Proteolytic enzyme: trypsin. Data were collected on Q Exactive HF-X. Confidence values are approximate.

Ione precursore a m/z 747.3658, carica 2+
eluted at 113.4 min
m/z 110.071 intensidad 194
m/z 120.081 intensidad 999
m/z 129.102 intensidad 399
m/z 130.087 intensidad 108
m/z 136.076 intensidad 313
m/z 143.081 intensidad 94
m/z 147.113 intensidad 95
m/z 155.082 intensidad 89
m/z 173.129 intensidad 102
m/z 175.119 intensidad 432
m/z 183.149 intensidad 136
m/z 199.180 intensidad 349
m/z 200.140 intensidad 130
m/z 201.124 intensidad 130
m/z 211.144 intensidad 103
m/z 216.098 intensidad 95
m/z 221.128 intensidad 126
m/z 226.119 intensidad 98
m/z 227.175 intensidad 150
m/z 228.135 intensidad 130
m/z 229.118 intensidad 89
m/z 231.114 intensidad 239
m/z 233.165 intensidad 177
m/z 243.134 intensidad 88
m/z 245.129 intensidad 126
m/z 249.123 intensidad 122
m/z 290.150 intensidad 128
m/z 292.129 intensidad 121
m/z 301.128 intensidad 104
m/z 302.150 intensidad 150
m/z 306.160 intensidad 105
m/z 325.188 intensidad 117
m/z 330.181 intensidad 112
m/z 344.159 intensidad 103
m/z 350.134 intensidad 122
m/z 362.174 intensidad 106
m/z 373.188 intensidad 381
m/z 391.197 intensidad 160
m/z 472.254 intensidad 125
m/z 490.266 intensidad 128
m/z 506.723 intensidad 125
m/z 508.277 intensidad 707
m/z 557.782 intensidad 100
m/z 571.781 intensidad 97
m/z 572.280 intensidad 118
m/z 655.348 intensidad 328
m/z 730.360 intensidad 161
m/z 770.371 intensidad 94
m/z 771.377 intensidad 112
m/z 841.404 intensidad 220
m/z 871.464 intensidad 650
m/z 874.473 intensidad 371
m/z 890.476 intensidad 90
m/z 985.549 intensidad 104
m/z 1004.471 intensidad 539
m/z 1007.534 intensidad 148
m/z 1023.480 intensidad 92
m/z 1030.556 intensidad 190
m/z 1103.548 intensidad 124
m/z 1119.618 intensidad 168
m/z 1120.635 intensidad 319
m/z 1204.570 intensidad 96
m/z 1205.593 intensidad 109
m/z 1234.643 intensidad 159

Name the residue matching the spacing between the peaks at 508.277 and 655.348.
The step is 147.071; phenylalanine (F) has residue mass 147.068 and matches it.

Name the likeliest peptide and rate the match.
AAFTVYADFPTYK (prob. 99%)

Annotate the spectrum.
immonium F 120.081 | y1-H2O+ 129.102 | y1-NH3+ 130.087 | immonium Y 136.076 | b2+ 143.081 | y1+ 147.113 | b3+ 290.150 | int(YAD) 350.134 | b4-H2O+ 373.188 | b4+ 391.197 | b5-H2O+ 472.254 | b5+ 490.266 | y4+ 508.277 | y5+ 655.348 | y6+ 770.371 | y7+ 841.404 | y8+ 1004.471 | y9+ 1103.548

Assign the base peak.
That peak, m/z 120.081, is immonium F: the immonium ion of phenylalanine.

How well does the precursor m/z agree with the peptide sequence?
From the calculated m/z, 747.3692, an error of -4.5 ppm follows.

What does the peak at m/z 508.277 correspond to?
Assignment for m/z 508.277: y4+, i.e. the last 4 residues (PTYK), charge 1+.